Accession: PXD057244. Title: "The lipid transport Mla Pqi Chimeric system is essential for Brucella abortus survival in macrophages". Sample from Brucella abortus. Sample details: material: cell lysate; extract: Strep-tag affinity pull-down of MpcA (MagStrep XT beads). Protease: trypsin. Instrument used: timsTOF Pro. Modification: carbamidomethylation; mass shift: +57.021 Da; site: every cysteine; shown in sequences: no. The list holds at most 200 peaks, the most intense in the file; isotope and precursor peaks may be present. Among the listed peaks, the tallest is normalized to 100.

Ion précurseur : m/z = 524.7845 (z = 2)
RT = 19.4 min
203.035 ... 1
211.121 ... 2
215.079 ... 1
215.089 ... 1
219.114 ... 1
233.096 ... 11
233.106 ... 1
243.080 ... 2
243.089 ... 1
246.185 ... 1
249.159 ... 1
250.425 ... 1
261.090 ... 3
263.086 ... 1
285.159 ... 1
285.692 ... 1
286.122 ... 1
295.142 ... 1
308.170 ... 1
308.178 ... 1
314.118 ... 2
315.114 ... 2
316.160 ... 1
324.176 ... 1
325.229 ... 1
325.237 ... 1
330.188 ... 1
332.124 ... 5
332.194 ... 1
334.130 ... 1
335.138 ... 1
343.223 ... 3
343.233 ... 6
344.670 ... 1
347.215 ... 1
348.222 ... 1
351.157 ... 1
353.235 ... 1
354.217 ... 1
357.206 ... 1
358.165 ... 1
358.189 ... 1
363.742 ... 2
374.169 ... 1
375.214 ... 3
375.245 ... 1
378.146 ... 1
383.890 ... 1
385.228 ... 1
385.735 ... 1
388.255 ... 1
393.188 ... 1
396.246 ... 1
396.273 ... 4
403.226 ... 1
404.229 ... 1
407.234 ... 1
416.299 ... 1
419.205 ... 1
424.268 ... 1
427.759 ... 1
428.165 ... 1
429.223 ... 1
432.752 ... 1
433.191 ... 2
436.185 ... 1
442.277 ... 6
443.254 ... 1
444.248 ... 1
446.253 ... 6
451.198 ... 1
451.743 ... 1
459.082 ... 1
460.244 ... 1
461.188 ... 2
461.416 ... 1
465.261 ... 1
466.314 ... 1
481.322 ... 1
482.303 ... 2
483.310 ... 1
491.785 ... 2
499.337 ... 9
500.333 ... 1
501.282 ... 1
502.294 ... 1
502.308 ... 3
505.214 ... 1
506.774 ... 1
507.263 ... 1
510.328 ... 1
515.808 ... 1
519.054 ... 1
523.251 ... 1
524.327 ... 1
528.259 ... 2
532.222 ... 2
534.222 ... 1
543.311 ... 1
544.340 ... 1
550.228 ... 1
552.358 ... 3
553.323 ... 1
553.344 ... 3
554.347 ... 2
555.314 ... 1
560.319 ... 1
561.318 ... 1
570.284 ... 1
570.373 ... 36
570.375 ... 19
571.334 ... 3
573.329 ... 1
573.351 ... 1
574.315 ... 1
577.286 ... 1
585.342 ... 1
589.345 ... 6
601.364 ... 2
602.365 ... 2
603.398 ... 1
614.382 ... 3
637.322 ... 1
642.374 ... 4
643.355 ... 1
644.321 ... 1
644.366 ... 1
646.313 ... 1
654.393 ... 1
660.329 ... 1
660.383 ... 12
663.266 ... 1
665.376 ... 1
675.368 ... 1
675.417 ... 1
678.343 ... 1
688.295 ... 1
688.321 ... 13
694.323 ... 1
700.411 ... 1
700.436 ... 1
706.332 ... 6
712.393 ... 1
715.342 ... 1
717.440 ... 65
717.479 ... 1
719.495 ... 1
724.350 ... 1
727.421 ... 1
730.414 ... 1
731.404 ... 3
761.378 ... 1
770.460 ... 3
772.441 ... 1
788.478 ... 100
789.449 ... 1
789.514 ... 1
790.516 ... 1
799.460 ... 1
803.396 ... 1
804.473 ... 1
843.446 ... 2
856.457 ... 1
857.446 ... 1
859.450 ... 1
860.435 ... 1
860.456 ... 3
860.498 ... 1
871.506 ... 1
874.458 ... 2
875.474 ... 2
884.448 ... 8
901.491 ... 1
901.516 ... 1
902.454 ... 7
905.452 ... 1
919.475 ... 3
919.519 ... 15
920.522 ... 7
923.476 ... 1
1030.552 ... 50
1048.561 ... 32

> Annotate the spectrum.
y3 343.233; y4 499.337; y5 570.373; y5^2 285.692; y6 717.440; y7 788.478; y8 919.519; b2 261.090; b3 332.124; b5 550.228; b6 706.332; b7 803.396; b8 902.454; y4-18 481.322; y4-17 482.303; y5-17 553.344; y6-17 700.411; b2-18 243.080; b3-18 314.118; b4-18 461.188; b5-18 532.222; b6-18 688.321; b7-18^2 393.188; b8-18 884.448; a2 233.096; a6 678.343; a8 874.458; parent 1048.561; AF internal 219.114; FAR internal 375.214; ARPV internal 424.268; AFAR internal 446.253; y4-17 iso1 483.310; y5-17 iso1 554.347; y8 iso1 920.522

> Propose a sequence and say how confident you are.
#1 EMAFARPVK [99%]
Looks chimeric with: SVEEVVANAK, 2+, precursor 523.28. Ions: y3 332.194; y6 601.364; y7 730.414; y8 859.450